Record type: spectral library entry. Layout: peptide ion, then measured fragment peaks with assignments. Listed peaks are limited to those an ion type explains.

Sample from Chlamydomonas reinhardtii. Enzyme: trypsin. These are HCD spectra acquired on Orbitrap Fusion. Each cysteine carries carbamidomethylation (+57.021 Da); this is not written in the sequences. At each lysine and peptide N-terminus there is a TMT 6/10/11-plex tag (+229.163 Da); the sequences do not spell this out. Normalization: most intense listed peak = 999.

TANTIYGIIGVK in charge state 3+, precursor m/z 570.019
136.076 174 immonium Y
143.118 29 internal-GI-CO
171.113 24 internal-GI
221.093 43 internal-YG
230.171 53 intact tag
323.230 20 y(4)++
334.176 29 internal-IYG
376.276 316 y(1)+
402.254 19 b(2)+
475.345 224 y(2)+
516.298 59 b(3)+
532.367 999 y(3)+
589.351 39 a(4)+
599.337 76 b(4)-H2O+
617.347 397 b(4)+
645.451 439 y(4)+
702.436 50 a(5)+
712.417 37 b(5)-H2O+
730.432 461 b(5)+
758.536 25 y(5)+
815.556 114 y(6)+
893.496 141 b(6)+
950.517 889 b(7)+
978.619 82 y(7)+
1035.611 42 a(8)+
1063.602 231 b(8)+
Chance of being right: 99%

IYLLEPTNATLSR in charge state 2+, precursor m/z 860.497
136.075 69 immonium Y
175.119 207 y(1)+
230.170 999 intact tag
245.125 67 y(2)-NH3+
262.150 61 y(2)+
315.259 521 a(1)+
343.254 823 b(1)+
476.283 58 y(4)+
478.325 82 a(2)+
506.319 618 b(2)+
547.317 54 y(5)+
591.406 104 a(3)+
619.402 629 b(3)+
732.486 510 b(4)+
851.489 269 precursor-H2O++
970.503 58 y(9)-H2O+
988.507 493 y(9)+
1101.591 603 y(10)+
1214.678 451 y(11)+
1244.714 92 b(9)+
1345.753 67 b(10)+
1377.738 888 y(12)+
Chance of being right: 98%